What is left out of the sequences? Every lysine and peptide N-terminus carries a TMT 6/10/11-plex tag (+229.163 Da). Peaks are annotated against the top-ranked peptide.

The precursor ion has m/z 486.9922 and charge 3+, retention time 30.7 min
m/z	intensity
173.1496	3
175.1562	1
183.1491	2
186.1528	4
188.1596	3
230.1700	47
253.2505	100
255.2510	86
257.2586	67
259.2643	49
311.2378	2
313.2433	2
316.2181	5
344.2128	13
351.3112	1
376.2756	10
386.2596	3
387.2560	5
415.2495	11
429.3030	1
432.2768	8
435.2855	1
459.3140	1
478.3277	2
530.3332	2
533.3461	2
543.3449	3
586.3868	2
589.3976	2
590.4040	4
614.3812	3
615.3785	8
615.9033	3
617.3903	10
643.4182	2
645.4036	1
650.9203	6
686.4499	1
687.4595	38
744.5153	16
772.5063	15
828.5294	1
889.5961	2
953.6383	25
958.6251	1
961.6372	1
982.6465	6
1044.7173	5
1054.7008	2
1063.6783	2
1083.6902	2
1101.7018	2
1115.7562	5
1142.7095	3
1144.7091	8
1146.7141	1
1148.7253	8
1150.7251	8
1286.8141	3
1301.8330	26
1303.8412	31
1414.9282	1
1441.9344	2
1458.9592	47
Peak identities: y1 +K = 376.2756, y3 +IT = 590.4040, y4 +P = 687.4595, y5 +K = 1044.7173, y6 +A = 1115.7562, b1 +N = 344.2128, b2 +A = 415.2495, b3 +K = 772.5063, b4²⁺ +P = 435.2855, b5 +I = 982.6465, b6 +T = 1083.6902, y2-H2O = 459.3140, b6-H2O²⁺ = 533.3461, a1 = 316.2181, a2 = 387.2560, a3 = 744.5153, precursor = 1458.9592, tag ion = 230.1700
Ranking:
1. NAKPITK - very high, 99%
Formula: C58[13C]12H122N13[15N]3O16; Mass error: +0.6 ppm; Share of listed intensity explained: 32%; Backbone bonds with an ion: 6 of 6; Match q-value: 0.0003

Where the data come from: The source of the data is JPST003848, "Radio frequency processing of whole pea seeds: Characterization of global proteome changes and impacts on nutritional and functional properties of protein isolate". Origin (species): Lathyrus oleraceus subsp. oleraceus. The sample: material: seed protein isolate. For digestion, trypsin was used. Measured on Q Exactive.